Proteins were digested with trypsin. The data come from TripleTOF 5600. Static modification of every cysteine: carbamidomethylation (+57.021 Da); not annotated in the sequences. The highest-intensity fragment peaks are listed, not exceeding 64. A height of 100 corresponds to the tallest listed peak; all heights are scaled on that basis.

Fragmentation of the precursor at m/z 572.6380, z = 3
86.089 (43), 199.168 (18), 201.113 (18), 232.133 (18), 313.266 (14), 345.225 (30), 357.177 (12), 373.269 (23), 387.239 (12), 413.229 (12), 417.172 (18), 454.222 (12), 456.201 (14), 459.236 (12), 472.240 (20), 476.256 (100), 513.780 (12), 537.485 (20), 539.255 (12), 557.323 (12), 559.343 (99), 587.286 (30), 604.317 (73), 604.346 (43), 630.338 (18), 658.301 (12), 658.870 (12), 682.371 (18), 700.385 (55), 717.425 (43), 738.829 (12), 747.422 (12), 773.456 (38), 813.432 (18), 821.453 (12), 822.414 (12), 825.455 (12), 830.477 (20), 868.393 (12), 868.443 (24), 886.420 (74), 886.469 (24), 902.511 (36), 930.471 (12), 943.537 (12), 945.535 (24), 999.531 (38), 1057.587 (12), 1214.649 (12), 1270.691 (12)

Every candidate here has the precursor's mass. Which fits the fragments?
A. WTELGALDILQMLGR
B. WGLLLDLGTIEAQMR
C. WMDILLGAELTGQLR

A fits best. Matched b and y ions: 9 for A, 0 for B and 1 for C.

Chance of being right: 0.99
Ions assigned:
- 345.225: y3
- 476.256: y4
- 604.317: y5
- 830.477: y7
- 945.535: y8
- 417.172: b3
- 587.286: b5
- 658.301: b6
- 886.420: b8
- 999.531: b9
- 459.236: y4-NH3
- 700.385: y6-NH3
- 868.393: b8-H2O